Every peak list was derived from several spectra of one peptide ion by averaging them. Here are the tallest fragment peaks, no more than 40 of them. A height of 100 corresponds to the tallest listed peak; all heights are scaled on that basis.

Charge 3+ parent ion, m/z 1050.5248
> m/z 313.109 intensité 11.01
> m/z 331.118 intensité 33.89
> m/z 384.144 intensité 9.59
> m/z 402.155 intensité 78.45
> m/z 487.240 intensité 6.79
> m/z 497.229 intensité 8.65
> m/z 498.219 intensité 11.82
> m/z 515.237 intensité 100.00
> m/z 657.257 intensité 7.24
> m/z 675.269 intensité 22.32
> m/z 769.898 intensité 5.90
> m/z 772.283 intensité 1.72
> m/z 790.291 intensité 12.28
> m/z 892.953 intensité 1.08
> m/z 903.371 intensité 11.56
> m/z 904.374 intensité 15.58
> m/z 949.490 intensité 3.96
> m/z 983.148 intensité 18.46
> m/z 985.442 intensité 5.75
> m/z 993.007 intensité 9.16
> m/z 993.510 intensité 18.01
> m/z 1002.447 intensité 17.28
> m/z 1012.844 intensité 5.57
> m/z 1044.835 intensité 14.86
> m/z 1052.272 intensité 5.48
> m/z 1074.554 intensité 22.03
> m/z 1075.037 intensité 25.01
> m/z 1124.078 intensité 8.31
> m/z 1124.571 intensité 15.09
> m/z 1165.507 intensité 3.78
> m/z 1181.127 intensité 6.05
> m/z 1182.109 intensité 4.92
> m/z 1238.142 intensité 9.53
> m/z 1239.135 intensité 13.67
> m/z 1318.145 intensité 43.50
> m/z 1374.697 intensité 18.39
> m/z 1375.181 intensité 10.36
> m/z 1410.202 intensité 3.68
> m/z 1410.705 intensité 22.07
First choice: DSQAIC[Carbamidomethyl]DLVYSLFVSEEVDKVELLYSK
Match probability: 90%
Modified residues: carbamidomethylation on C6; Molecular formula: C141H221N31O48S; Calculated mass: 3148.5526 Da; Explained intensity: 84%; Bond coverage: 12 of 26; Taxon: Zea mays
Identified fragments: y13^2+ 769.898, y15^2+ +FV 892.953, y16^2+ +L 949.490, y17^2+ +S 993.007, y18^2+ +Y 1074.554, y19^2+ +V 1124.078, y21^2+ +DL 1238.142, y22^2+ +C[Carbamidomethyl] 1318.145, y23^2+ +I 1374.697, y24^2+ +A 1410.202, y25^3+ +Q 983.148, b3 +DSQ 331.118, b4 +A 402.155, b5 +I 515.237, b6 +C[Carbamidomethyl] 675.269, b7 +D 790.291, b8 +L 903.371, b9 +V 1002.447, b10 +Y 1165.507, b3-18 313.109, b4-18 384.144, b5-18 497.229, b5-17 498.219, b6-18 657.257, b7-18 772.283, a5 487.240, p-17^3+ 1044.835, y17^2+ isotope 993.510, y19^2+ isotope 1124.571, y23^2+ isotope 1375.181

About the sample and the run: Sample species: Zea mays. The fragmentation method was CID.